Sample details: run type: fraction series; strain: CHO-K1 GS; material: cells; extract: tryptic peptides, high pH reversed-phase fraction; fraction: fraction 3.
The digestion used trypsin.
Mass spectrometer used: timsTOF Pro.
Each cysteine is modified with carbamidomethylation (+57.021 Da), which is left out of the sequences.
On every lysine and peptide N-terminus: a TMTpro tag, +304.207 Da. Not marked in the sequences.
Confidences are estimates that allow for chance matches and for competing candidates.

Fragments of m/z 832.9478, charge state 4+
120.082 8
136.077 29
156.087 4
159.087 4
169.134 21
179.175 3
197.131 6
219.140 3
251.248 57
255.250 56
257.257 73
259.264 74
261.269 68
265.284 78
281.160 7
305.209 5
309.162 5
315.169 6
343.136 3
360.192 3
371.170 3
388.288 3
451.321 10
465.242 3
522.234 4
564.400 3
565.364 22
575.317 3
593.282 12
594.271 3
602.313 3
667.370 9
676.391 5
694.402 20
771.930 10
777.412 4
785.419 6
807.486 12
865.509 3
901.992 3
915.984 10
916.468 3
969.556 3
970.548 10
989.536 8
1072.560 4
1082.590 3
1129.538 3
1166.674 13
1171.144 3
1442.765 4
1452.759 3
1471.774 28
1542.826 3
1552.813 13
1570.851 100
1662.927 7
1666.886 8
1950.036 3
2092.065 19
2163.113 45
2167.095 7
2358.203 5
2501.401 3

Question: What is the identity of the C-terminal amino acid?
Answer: K (lysine).

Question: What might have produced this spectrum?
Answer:
#1 CTTEENKVPYFNAPVYLENK (prob. 99%)

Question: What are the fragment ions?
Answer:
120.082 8 Imm-F
136.077 29 Imm-Y
156.087 4 none
159.087 4 none
169.134 21 none
179.175 3 none
197.131 6 none
219.140 3 none
251.248 57 none
255.250 56 none
257.257 73 none
259.264 74 none
261.269 68 none
265.284 78 none
281.160 7 none
305.209 5 none
309.162 5 none
315.169 6 none
343.136 3 none
360.192 3 int. VPY
371.170 3 none
388.288 3 none
451.321 10 y1
465.242 3 b1
522.234 4 int. PYFN
564.400 3 none
565.364 22 y2
575.317 3 none
593.282 12 none
594.271 3 none
602.313 3 none
667.370 9 y9-H2O 2+
676.391 5 y9 2+
694.402 20 y3
771.930 10 none
777.412 4 b8-NH3 2+
785.419 6 none
807.486 12 y4
865.509 3 none
901.992 3 none
915.984 10 b10 2+
916.468 3 none
969.556 3 none
970.548 10 y5
989.536 8 none
1072.560 4 none
1082.590 3 none
1129.538 3 none
1166.674 13 y7
1171.144 3 none
1442.765 4 none
1452.759 3 none
1471.774 28 b7
1542.826 3 none
1552.813 13 b8-H2O
1570.851 100 b8
1662.927 7 none
1666.886 8 none
1950.036 3 none
2092.065 19 b12
2163.113 45 b13
2167.095 7 none
2358.203 5 none
2501.401 3 none